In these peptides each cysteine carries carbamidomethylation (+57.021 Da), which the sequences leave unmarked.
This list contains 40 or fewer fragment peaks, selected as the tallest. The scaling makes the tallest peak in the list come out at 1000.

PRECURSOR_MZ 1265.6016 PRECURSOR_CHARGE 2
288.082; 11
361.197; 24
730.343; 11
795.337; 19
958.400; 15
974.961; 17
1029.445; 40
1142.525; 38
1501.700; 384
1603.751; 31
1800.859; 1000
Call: N(deam)GDVPVFPTTPYVLAYGFDDWR (85%) or something unlisted (15%)
PTMs: deamidation on N1; Elemental formula: C120H164N26O35; Protein: Extracellular nuclease (CMN_00751, A0AAI9EJP9); Residues: 266-287; Observed mass: 2529.189 Da; Stretches of unproven order: N1-D3, V4-F7, P8-T10, P11-V13, G17-D20, W21-R22
Fragment assignments:
288.082; 11 "b3"
361.197; 24 "y2"
730.343; 11 "b7"
795.337; 19 "y6"
958.400; 15 "y7"
974.961; 17 "unknown"
1029.445; 40 "y8"
1142.525; 38 "y9"
1501.700; 384 "y12"
1603.751; 31 "unknown"
1800.859; 1000 "y15"

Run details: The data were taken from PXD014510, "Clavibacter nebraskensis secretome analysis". Organism of origin: Clavibacter nebraskensis NCPPB 2581. Cells removed by centrifugation and filtration; filtrate concentrated (10 kDa), TCA-acetone precipitation, reduction, alkylation, dialysis, trypsin digestion, C18 desalting; nanoLC (C18, 120 min gradient) Q Exactive. Sample details: material: bacterial secretome; strain: DOAB232 (weakly aggressive); medium: tomato xylem sap (non-host). The proteins underwent trypsin digestion. Note that the instrument was Q Exactive.